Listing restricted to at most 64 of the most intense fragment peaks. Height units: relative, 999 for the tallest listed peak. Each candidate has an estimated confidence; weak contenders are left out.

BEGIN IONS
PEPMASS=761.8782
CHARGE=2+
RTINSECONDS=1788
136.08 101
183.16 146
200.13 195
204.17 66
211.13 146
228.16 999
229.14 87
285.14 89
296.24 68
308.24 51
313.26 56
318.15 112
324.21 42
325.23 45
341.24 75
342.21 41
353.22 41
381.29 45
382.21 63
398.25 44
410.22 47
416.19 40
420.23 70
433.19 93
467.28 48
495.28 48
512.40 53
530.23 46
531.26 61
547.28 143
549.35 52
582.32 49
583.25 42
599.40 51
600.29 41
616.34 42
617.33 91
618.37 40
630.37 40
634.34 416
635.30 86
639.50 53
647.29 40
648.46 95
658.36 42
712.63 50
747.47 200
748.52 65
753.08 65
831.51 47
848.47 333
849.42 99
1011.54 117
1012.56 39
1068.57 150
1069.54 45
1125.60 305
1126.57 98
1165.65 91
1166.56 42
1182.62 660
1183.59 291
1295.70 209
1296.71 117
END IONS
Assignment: LNLGGGYTLSNDNGK
Probability: 99%
Also possible: n/a
Modified residues: none
Elemental formula: C64H103N19O24
Mass error: -0.3 ppm
Explained intensity: 82%
Backbone bonds with an ion: 12 of 14
Taxon: Ruminiclostridium cellulolyticum
Stretches of unproven order: L1-N2, G14-K15
Peak annotations: 204.17 y2 +GK | 318.15 y3 +N | 433.19 y4 +D | 547.28 y5 +N | 634.34 y6 +S | 747.47 y7 +L | 848.47 y8 +T | 1011.54 y9 +Y | 1068.57 y10 +G | 1125.60 y11 +G | 1182.62 y12 +G | 1295.70 y13 +L | 648.46 y13(2+) | 228.16 b2 +LN | 341.24 b3 +L | 398.25 b4 +G | 512.40 b6 +GG | 416.19 y4-NH3 | 530.23 y5-NH3 | 616.34 y6-H2O | 617.33 y6-NH3 | 831.51 y8-NH3 | 1165.65 y12-NH3 | 211.13 b2-NH3 | 324.21 b3-NH3 | 381.29 b4-NH3 | 495.28 b6-NH3 | 658.36 b7-NH3 | 200.13 a2 | 313.26 a3 | 753.08 precursor-H2O(2+) | 136.08 immonium Y | 618.37 y6-NH3 isotope | 635.30 y6 isotope | 849.42 y8 isotope | 1012.56 y9 isotope | 1069.54 y10 isotope | 1126.57 y11 isotope | 1166.56 y12-NH3 isotope | 1183.59 y12 isotope | 1296.71 y13 isotope

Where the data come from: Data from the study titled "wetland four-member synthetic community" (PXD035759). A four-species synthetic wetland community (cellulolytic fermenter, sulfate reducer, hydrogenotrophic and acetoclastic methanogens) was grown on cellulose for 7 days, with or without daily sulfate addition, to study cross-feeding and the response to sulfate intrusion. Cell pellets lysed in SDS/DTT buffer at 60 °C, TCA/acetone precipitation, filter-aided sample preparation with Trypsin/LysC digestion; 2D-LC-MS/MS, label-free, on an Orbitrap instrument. Sample details: organism: Ruminiclostridium cellulolyticum + Desulfovibrio vulgaris + Methanospirillum hungatei + Methanosaeta concilii; strain: H10 + Hildenborough + JF-1 + GP6; material: cells (quad-culture cell pellet); medium: modified VM medium with 10 g/L cellulose. The peptides result from digestion with trypsin. Spectra were recorded on LTQ Orbitrap Elite using HCD fragmentation. Fragments were measured at unit resolution, so match them within 0.5 m/z.